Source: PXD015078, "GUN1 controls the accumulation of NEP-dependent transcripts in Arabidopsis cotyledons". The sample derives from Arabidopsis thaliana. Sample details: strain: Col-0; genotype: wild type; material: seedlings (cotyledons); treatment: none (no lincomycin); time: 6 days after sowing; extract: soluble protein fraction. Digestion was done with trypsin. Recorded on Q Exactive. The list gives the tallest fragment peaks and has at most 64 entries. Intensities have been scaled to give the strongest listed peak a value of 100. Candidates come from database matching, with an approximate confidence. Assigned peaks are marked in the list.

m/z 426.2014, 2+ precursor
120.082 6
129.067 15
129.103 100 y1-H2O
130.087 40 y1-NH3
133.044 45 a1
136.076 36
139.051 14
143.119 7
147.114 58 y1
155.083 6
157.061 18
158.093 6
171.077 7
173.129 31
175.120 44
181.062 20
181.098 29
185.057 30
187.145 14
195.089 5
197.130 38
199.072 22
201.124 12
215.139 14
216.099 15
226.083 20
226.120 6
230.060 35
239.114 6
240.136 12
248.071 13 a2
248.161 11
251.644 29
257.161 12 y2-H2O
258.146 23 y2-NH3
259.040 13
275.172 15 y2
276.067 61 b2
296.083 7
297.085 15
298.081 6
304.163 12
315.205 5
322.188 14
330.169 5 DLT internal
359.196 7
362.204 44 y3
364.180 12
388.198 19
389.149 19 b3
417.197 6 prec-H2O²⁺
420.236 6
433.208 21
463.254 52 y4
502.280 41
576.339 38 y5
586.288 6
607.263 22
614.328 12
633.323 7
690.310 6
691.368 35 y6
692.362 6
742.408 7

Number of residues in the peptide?
The peptide has 7 residues.

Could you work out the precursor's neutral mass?
Result 850.388 Da; calc: (m/z − 1.00728) × 2.

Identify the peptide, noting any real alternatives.
C[Carbamidomethyl]DLTSQK
Posterior probability: 99%